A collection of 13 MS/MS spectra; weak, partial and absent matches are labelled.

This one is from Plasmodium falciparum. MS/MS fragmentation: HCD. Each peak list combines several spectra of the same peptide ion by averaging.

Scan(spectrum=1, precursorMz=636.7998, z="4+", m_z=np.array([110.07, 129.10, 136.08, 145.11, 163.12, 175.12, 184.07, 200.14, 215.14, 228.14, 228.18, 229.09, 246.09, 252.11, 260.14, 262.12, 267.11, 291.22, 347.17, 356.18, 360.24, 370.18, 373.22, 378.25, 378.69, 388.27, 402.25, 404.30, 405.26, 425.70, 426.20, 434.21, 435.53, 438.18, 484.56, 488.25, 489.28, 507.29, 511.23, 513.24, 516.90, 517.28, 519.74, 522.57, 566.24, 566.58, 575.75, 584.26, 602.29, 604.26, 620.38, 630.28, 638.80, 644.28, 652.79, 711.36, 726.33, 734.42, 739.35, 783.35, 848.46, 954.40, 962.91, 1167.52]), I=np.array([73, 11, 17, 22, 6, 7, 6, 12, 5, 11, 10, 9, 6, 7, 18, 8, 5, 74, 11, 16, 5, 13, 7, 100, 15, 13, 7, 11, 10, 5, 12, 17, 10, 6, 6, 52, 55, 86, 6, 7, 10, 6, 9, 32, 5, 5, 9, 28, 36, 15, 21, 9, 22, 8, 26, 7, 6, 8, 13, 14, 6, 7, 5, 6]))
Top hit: [iTRAQ4plex]-DIDNHQGNEHFNMNNIESK[iTRAQ4plex] - secure, 99%
PTMs: an iTRAQ 4-plex tag on the N-terminus and an iTRAQ 4-plex tag on K19
Matched intensity: 80%
Cleavages seen: 17 of 18
Assignments: y(2)+ (378.25), y(3)+ (507.29), y(1)+ (291.22), immonium H (110.07), y(3)-H2O+ (489.28), b(3)+ (488.25), b(4)+ (602.29), b(12)+++ (522.57), b(9)++ (584.26), b(10)++ (652.79), tag ion (145.11), y(4)+ (620.38), b(1)+ (260.14), b(6)++ (434.21), b(14)+++ (604.26), b(12)++ (783.35), b(5)++ (370.18), b(5)+ (739.35), int. NI-CO (200.14), int. NI (228.14), b(10)+++ (435.53), b(8)++ (519.74), int. NN (229.09), b(9)-NH3++ (575.75), int. FN (262.12), y(5)+ (734.42), b(10)-NH3++ (644.28), a(5)+ (711.36), int. NH (252.11), b(2)+ (373.22), b(15)-NH3++ (954.40), int. NM (246.09), b(11)+++ (484.56), int. GNEH (438.18), b(11)++ (726.33), b(8)-NH3++ (511.23), y(6)+ (848.46), b(9)+ (1167.52), b(15)++ (962.91), y(2)-H2O+ (360.24), b(6)-NH3++ (425.70), int. EH (267.11)

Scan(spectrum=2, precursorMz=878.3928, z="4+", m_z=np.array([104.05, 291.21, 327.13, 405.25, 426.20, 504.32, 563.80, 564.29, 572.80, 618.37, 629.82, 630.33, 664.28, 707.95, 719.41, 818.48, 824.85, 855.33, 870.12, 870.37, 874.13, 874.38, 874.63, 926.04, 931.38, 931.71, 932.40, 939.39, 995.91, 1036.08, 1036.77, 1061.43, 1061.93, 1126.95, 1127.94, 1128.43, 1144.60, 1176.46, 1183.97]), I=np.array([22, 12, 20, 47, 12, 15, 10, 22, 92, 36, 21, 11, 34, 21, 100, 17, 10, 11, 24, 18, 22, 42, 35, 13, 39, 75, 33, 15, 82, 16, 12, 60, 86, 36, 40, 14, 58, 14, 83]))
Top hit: [iTRAQ4plex]-DISDEK[iTRAQ4plex]YM[Oxidation]MDDDNNMMNPDNVTNVNK[iTRAQ4plex] - uncertain, 50%; [iTRAQ4plex]-DISDEK[iTRAQ4plex]YMM[Oxidation]DDDNNMMNPDNVTNVNK[iTRAQ4plex] - outside chance, 35%
Positional isomers that this scan does not fully resolve.
Assignments (first sequence): y(5)+ (719.41), y(9)++ (572.80), b(15)++ iso1 (1061.93), b(17)++ (1183.97), b(14)++ (995.91), b(15)++ (1061.43), y(9)+ (1144.60), y(2)+ (405.25), precursor-NH3++++ iso1 (874.38), b(16)++ (1126.95), y(4)+ (618.37), precursor-NH3++++ iso2 (874.63), y(9)-NH3++ (564.29), immonium M (104.05), precursor-NH3++++ (874.13), y(10)++ (629.82), int. NPD (327.13), y(6)+ (818.48), y(3)+ (504.32), y(1)+ (291.21), int. PDNV (426.20), y(9)-H2O++ (563.80)

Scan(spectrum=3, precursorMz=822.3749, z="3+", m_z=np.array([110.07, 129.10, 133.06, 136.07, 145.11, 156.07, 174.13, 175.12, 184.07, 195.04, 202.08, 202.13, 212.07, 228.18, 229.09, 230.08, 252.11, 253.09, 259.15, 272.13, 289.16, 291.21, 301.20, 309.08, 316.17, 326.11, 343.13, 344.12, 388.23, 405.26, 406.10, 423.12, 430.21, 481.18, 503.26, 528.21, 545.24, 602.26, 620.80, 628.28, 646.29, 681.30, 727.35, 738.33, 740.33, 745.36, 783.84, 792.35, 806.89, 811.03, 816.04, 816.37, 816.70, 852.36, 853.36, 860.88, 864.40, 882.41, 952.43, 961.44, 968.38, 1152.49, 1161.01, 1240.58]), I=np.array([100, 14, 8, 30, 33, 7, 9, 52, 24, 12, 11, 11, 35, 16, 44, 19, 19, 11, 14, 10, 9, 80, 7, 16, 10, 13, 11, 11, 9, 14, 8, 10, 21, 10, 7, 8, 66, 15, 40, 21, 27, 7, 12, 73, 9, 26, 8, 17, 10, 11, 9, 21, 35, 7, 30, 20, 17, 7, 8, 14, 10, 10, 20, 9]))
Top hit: [iTRAQ4plex]-GNNDTVHNNDK[iTRAQ4plex]DDGFNMNR - secure, 99%
PTMs: an iTRAQ 4-plex tag on the N-terminus and an iTRAQ 4-plex tag on K11
Matched intensity: 67%
Cleavages seen: 13 of 18
Assignments: immonium H (110.07), y(6)+ (738.33), b(4)+ (545.24), y(1)+ (175.12), int. NN (229.09), y(9)++ (620.80), precursor-NH3+++ (816.70), tag ion (145.11), y(7)+ (853.36), b(5)+ (646.29), b(6)+ (745.36), precursor-H2O+++ (816.37), b(5)-H2O+ (628.28), b(3)+ (430.21), y(13)++ (860.88), int. HN (252.11), int. ND (230.08), b(13)++ (864.40), y(12)++ (792.35), b(6)-H2O+ (727.35), int. NND (344.12), b(1)+ (202.13), int. ND-CO (202.08), b(2)+ (316.17), int. HNND (481.18), y(2)-NH3+ (272.13), b(12)++ (806.89), y(8)+ (968.38), y(9)+ (1240.58), y(2)+ (289.16), a(1)+ (174.13), int. DK[iTRAQ4plex] (388.23), y(12)-NH3++ (783.84), y(15)-NH3++ (952.43), b(4)-NH3+ (528.21), y(13)-NH3++ (852.36), int. DK[iTRAQ4plex]D (503.26), b(7)+ (882.41)

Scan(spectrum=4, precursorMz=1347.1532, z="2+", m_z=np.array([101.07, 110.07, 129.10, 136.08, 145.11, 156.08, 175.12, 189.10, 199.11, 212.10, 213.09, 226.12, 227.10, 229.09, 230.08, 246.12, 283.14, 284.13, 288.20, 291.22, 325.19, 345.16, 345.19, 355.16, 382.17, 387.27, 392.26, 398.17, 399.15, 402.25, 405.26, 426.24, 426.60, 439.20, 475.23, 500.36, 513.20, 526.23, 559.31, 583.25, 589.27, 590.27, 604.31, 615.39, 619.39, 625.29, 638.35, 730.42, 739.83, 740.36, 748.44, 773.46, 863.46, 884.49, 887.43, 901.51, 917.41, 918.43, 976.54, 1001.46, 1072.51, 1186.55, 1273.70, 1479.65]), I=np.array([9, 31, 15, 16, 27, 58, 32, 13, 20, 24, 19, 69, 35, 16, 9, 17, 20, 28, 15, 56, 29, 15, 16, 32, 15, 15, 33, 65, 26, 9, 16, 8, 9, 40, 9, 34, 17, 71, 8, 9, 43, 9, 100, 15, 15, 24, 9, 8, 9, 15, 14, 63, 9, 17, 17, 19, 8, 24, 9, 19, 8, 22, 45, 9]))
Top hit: [iTRAQ4plex]-ESNNLTDVENDNEVIDENITK[iTRAQ4plex] - probable, 90%
PTMs: an iTRAQ 4-plex tag on the N-terminus and an iTRAQ 4-plex tag on K21
Matched intensity: 17%
Cleavages seen: 9 of 20
Assignments: y(1)+ (291.22), b(4)+ (589.27), y(2)+ (392.26), tag ion (145.11), b(7)+ (918.43), y(4)+ (619.39), y(5)+ (748.44), b(4)+ iso1 (590.27), y(7)+ (976.54), y(6)+ (863.46), b(3)+ (475.23), y(5)-H2O+ (730.42)

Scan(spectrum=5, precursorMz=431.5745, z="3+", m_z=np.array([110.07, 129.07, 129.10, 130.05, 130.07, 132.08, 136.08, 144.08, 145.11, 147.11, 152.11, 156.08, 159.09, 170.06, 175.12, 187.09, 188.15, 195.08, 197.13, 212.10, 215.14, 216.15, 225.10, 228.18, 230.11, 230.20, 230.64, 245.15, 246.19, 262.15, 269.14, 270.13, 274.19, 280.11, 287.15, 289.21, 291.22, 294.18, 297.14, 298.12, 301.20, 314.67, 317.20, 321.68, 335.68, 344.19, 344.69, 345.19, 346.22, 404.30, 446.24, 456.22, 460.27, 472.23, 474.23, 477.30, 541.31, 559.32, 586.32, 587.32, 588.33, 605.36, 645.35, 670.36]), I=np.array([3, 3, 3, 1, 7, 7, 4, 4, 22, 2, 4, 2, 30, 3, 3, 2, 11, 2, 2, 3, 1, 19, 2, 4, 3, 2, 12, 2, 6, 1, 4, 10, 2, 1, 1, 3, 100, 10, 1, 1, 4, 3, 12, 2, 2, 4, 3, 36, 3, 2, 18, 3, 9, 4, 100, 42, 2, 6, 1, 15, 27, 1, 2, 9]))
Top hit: [iTRAQ4plex]-AEELTQWK[iTRAQ4plex] - secure, 99%
PTMs: an iTRAQ 4-plex tag on the N-terminus and an iTRAQ 4-plex tag on K8
Matched intensity: 79%
Cleavages seen: 7 of 7
Assignments: y(1)+ (291.22), b(3)+ (474.23), y(2)+ (477.30), b(2)+ (345.19), immonium W (159.09), y(3)-NH3+ (588.33), tag ion (145.11), b(1)+ (216.15), a(3)+ (446.24), b(4)+ (587.32), y(2)-NH3++ (230.64), a(2)+ (317.20), a(1)+ (188.15), b(5)-H2O+ (670.36), y(2)-NH3+ (460.27), a(4)+ (559.32), b(3)-H2O+ (456.22), int. TQ (230.11), int. TQ-H2O (212.10), int. LT-H2O (197.13), y(1)-NH3+ (274.19), y(3)+ (605.36), int. LT (215.14)

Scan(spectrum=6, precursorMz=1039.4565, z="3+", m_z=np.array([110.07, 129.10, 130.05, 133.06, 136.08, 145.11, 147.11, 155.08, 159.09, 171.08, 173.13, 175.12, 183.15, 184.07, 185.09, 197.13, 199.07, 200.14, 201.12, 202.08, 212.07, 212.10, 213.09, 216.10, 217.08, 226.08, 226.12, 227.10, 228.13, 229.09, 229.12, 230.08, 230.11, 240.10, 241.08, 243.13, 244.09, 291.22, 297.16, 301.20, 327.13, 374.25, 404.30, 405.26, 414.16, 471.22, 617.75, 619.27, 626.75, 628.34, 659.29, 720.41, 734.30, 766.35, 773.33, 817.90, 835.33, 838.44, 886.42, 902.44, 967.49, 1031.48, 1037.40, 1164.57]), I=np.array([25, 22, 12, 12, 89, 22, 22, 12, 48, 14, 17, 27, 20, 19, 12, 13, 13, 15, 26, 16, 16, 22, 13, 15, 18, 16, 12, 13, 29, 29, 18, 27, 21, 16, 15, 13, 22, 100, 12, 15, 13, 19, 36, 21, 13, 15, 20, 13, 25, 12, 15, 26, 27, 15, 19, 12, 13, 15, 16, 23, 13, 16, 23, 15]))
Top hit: [iTRAQ4plex]-DMNNDTSDNTLDTINNYESTFEM[Oxidation]K[iTRAQ4plex] - probable, 90%
PTMs: an iTRAQ 4-plex tag on the N-terminus, oxidation on M23 and an iTRAQ 4-plex tag on K24
Matched intensity: 28%
Cleavages seen: 7 of 23
Assignments: y(1)+ (291.22), immonium Y (136.08), b(5)+ (734.30), y(6)+ (902.44), b(8)+ (1037.40), tag ion (145.11), y(2)-CH4SO+ (374.25), y(7)+ (1031.48), y(6)-CH4SO+ (838.44), b(4)+ (619.27), b(6)+ (835.33), y(7)-CH4SO+ (967.49)

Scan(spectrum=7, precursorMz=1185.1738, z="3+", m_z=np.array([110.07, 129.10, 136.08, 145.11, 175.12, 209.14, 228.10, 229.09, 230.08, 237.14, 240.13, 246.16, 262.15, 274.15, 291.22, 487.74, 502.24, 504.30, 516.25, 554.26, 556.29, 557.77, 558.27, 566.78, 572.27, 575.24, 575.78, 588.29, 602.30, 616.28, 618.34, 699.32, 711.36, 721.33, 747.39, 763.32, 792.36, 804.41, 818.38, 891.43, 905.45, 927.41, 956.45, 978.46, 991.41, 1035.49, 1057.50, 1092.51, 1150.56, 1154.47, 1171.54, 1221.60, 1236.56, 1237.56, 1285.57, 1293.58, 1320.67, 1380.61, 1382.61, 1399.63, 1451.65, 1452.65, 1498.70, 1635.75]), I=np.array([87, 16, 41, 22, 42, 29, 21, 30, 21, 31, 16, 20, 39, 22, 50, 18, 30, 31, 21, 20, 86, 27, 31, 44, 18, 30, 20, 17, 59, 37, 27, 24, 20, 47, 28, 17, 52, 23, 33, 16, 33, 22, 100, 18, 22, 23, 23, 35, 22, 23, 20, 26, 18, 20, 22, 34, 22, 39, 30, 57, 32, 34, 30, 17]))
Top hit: [iTRAQ4plex]-ENNNM[Oxidation]NNYGYDDNTVHVNNNTPSTDFFSR - secure, 99%
PTMs: an iTRAQ 4-plex tag on the N-terminus and oxidation on M5
Matched intensity: 49%
Cleavages seen: 15 of 28
Assignments: y(8)+ (956.45), immonium H (110.07), y(4)+ (556.29), y(12)+ (1399.63), y(1)+ (175.12), immonium Y (136.08), y(2)+ (262.15), b(4)+ (616.28), y(14)++ (818.38), int. VH (237.14), int. NN (229.09), y(12)-NH3+ (1382.61), b(3)+ (502.24), y(13)+ (1498.70), int. VH-CO (209.14), b(5)-CH4SO+ (699.32), y(9)+ (1057.50), b(8)+ (1154.47), tag ion (145.11), b(7)-CH4SO+ (927.41), b(7)+ (991.41), b(1)+ (274.15), int. DN (230.08), a(1)+ (246.16), y(10)+ (1171.54), b(5)+ (763.32), a(4)+ (588.29), y(14)+ (1635.75)

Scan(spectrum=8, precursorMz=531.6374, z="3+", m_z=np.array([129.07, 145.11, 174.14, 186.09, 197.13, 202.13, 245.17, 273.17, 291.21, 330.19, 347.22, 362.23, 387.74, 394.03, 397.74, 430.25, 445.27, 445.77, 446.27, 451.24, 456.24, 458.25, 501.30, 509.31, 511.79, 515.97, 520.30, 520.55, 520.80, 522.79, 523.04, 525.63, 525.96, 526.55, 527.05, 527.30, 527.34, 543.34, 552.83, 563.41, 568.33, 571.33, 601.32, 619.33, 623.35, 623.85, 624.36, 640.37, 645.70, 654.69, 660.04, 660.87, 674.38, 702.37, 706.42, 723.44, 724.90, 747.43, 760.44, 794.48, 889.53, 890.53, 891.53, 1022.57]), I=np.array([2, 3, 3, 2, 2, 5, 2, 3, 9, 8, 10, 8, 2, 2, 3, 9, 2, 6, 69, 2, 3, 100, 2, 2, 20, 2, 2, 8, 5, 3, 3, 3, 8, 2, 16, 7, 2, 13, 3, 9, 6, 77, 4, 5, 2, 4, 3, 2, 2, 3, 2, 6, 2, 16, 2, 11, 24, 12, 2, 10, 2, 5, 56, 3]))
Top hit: [iTRAQ4plex]-GAGQIMPAC[Carbamidomethyl]K[iTRAQ4plex]K[iTRAQ4plex] - secure, 99%
PTMs: an iTRAQ 4-plex tag on the N-terminus, carbamidomethylation on C9, an iTRAQ 4-plex tag on K10 and an iTRAQ 4-plex tag on K11
Matched intensity: 77%
Cleavages seen: 10 of 10
Assignments: b(4)+ (458.25), b(5)+ (571.33), y(5)++ (446.27), y(5)+ (891.53), y(6)++ (511.79), b(6)+ (702.37), a(5)+ (543.34), y(3)+ (723.44), y(4)+ (794.48), y(1)+ (291.21), y(2)+ (563.41), a(4)+ (430.25), precursor-NH3+++ (525.96), b(3)+ (330.19), y(3)++ (362.23), y(7)++ (568.33), y(9)++ (660.87), b(1)+ (202.13), int. PAC[Carbamidomethyl]K[iTRAQ4plex] (601.32), y(8)-NH3++ (623.85), b(2)+ (273.17), y(6)+ (1022.57), precursor-H2O+++ (525.63), a(1)+ (174.14), y(8)-NH3++ iso1 (624.36), tag ion (145.11), y(4)++ (397.74), a(6)+ (674.38), a(2)+ (245.17), y(3)-NH3+ (706.42), int. GQ (186.09), int. AG (129.07)

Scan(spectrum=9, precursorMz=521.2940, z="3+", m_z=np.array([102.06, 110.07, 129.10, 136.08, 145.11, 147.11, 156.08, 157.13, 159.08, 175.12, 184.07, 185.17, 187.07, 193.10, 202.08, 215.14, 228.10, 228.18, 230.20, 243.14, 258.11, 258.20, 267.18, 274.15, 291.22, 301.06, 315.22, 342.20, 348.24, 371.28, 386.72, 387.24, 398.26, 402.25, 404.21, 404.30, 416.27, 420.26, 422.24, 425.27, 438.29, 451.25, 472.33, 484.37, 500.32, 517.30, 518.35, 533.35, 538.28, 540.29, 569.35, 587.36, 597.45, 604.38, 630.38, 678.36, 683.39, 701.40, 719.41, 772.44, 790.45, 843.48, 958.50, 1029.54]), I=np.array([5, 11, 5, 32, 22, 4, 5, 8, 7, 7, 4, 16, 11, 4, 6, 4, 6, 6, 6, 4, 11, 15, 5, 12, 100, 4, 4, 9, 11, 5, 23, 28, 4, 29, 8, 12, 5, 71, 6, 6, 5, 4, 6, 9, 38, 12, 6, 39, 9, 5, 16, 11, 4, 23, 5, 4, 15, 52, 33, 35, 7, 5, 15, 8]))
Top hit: [iTRAQ4plex]-ELISNAADALEK[iTRAQ4plex] - secure, 99%
PTMs: an iTRAQ 4-plex tag on the N-terminus and an iTRAQ 4-plex tag on K12
Matched intensity: 72%
Cleavages seen: 11 of 11
Assignments: y(1)+ (291.22), y(2)+ (420.26), b(5)+ (701.40), y(3)+ (533.35), b(3)+ (500.32), b(6)+ (772.44), y(5)+ (719.41), y(2)-H2O+ (402.25), b(2)+ (387.24), y(4)+ (604.38), y(6)-H2O++ (386.72), tag ion (145.11), b(4)-H2O+ (569.35), b(5)-H2O+ (683.39), b(8)+ (958.50), b(1)+ (274.15), int. AAD (258.11), int. AD (187.07), b(4)+ (587.36), b(9)+ (1029.54), int. AD-CO (159.08), y(6)+ (790.45), int. SN (202.08), a(3)+ (472.33), y(7)-H2O++ (422.24), b(7)+ (843.48), y(3)++ (267.18), immonium E (102.06), int. LE-CO (215.14), int. LE (243.14), int. SN-H2O (184.07)

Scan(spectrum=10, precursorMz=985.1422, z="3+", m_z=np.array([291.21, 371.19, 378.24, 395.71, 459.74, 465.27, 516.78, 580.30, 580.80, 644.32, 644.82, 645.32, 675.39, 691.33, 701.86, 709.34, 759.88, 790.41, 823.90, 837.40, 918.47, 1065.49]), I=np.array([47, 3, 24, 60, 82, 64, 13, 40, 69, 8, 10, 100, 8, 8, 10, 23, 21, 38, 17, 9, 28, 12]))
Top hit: [iTRAQ4plex]-EK[iTRAQ4plex]EDQIEEIDELENNQEDSSK[iTRAQ4plex] - secure, 99%
PTMs: an iTRAQ 4-plex tag on the N-terminus, an iTRAQ 4-plex tag on K2 and an iTRAQ 4-plex tag on K21
Matched intensity: 92%
Cleavages seen: 14 of 20
Assignments: b(8)++ (645.32), b(5)++ (459.74), b(7)++ (580.80), y(3)+ (465.27), b(4)++ (395.71), y(1)+ (291.21), y(4)+ (580.30), b(4)+ (790.41), b(5)+ (918.47), y(2)+ (378.24), y(5)+ (709.34), b(11)++ (823.90), y(8)+ (1065.49), b(9)++ (701.86), y(6)+ (837.40), y(5)-H2O+ (691.33), b(3)+ (675.39), int. QIE (371.19)

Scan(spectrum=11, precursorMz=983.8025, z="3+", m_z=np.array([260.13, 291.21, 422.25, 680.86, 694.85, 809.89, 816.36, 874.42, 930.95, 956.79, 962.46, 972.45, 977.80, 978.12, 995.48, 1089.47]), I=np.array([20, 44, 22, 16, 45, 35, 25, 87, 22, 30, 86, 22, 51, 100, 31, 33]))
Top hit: [iTRAQ4plex]-DVNNNDK[iTRAQ4plex]SNVTEELENM[Oxidation]NYMK[iTRAQ4plex] - probable, 85%
PTMs: an iTRAQ 4-plex tag on the N-terminus, an iTRAQ 4-plex tag on K7, oxidation on M17 and an iTRAQ 4-plex tag on K21
Matched intensity: 90%
Cleavages seen: 9 of 20
Assignments: precursor-NH3+++ (978.12), b(13)++ (874.42), precursor-CH4SO+++ (962.46), precursor-H2O+++ (977.80), b(10)++ (694.85), y(1)+ (291.21), b(12)++ (809.89), y(7)+ (1089.47), b(15)++ (995.48), b(6)+ (816.36), y(2)+ (422.25), b(14)++ (930.95), b(1)+ (260.13)

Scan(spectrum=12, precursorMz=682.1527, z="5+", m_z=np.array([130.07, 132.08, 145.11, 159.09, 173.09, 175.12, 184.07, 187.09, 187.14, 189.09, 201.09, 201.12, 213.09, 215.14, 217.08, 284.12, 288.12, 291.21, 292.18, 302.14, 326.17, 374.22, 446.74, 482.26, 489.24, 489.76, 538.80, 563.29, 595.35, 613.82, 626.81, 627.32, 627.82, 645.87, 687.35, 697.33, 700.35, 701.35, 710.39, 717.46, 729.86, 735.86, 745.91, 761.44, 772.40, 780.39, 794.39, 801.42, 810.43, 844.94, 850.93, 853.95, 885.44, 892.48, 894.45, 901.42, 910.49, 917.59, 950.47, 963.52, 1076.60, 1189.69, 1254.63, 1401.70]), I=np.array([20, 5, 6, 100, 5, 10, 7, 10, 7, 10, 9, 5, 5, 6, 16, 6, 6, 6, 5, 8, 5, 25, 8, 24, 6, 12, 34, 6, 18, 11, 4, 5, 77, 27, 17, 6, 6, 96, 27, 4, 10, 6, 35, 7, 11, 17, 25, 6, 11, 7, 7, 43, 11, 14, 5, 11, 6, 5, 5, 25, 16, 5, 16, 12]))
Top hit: [iTRAQ4plex]-FNTSIRDFEFWLSEAETLLAMK[iTRAQ4plex]DQAR - secure, 99%
PTMs: an iTRAQ 4-plex tag on the N-terminus and an iTRAQ 4-plex tag on K22
Matched intensity: 82%
Cleavages seen: 19 of 25
Assignments: immonium W (159.09), b(10)++ (701.35), b(9)++ (627.82), y(14)++ (853.95), y(12)++ (745.91), y(8)++ (538.80), y(10)++ (645.87), y(11)++ (710.39), y(3)+ (374.22), y(7)+ (963.52), b(11)++ (794.39), y(7)++ (482.26), y(9)++ (595.35), y(8)+ (1076.60), int. SE (217.08), b(9)+ (1254.63), y(6)+ (892.48), b(10)+ (1401.70), b(7)++ (489.76), y(13)++ (810.43), b(13)-H2O++ (885.44), int. TS (189.09), y(1)+ (175.12), int. EA (201.09), int. AET (302.14), y(6)++ (446.74), y(5)+ (761.44), int. TL-CO (187.14), y(14)-H2O++ (844.94), b(12)++ (850.93), b(8)++ (563.29), y(13)-H2O++ (801.42), y(15)++ (910.49), int. SEA (288.12), int. TL (215.14), int. AET-H2O (284.12), tag ion (145.11), y(4)+ (489.24), y(9)+ (1189.69), b(1)+ (292.18), int. EA-CO (173.09), int. SI (201.12), b(13)++ (894.45)

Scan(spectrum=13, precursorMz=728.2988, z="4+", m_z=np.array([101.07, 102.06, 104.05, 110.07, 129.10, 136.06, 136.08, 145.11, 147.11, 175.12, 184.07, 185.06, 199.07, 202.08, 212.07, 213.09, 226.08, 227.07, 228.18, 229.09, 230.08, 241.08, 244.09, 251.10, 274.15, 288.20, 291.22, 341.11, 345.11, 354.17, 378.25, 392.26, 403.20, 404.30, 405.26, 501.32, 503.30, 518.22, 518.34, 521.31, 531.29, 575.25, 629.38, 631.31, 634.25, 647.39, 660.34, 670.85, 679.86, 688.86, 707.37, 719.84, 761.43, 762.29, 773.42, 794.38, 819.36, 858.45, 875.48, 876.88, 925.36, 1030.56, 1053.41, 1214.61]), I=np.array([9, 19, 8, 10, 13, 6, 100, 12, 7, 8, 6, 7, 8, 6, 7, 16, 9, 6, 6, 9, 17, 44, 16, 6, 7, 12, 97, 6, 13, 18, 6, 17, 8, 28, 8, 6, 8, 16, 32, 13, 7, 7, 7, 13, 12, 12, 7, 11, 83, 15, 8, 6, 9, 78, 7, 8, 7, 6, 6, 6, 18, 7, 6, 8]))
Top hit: [iTRAQ4plex]-EEDDEYQDNDYNDDMNNENIK[iTRAQ4plex] - secure, 99%
PTMs: an iTRAQ 4-plex tag on the N-terminus and an iTRAQ 4-plex tag on K21
Matched intensity: 54%
Cleavages seen: 12 of 20
Assignments: immonium Y (136.08), y(1)+ (291.22), b(5)+ (762.29), y(3)+ (518.34), y(2)+ (404.30), immonium E (102.06), b(6)+ (925.36), int. DN (230.08), b(3)+ (518.22), int. QD (244.09), int. DND (345.11), tag ion (145.11), y(4)+ (647.39), y(5)+ (761.43), immonium Q (101.07), int. NN (229.09), immonium M (104.05), b(2)+ (403.20), y(4)-H2O+ (629.38), b(1)+ (274.15), y(6)+ (875.48), y(3)-NH3+ (501.32), b(7)+ (1053.41), int. DN-CO (202.08), y(6)-NH3+ (858.45)